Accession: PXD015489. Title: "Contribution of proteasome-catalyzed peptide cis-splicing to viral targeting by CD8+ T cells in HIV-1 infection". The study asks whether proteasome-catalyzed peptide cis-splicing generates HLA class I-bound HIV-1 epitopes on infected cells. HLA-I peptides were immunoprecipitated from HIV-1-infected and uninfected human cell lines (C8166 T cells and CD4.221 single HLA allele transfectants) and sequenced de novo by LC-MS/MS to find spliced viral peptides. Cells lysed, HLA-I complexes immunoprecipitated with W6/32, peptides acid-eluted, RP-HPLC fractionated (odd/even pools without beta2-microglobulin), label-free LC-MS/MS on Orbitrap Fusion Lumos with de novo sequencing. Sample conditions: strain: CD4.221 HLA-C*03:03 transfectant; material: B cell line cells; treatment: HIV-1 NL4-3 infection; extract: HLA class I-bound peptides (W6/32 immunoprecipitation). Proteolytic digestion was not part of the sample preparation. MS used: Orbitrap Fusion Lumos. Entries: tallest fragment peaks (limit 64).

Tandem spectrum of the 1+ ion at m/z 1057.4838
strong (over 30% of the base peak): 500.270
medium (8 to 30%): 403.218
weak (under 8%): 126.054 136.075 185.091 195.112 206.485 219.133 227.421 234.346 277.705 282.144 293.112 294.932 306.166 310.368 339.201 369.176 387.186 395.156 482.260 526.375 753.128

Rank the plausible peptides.
SSYGYPPSSL - very high

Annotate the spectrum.
- y5, 500.270
- y4, 403.218
- y5-H2O, 482.260
- imm Y, 136.075
- int. PPSS, 369.176
- int. PS, 185.091
- int. PPS, 282.144
- y3, 306.166
- b4, 395.156
- int. PP, 195.112
- y2, 219.133

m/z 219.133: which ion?
The ion y2 gives the peak at m/z 219.133; it corresponds to the last 2 residues (SL), charge 1+.

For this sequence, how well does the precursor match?
Theoretical m/z = 1057.4837, thus error = +0.1 ppm.

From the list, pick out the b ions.
b4.

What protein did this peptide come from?
YTH domain-containing family protein 3 (YTHDF3, Q7Z739), residues 153 to 162.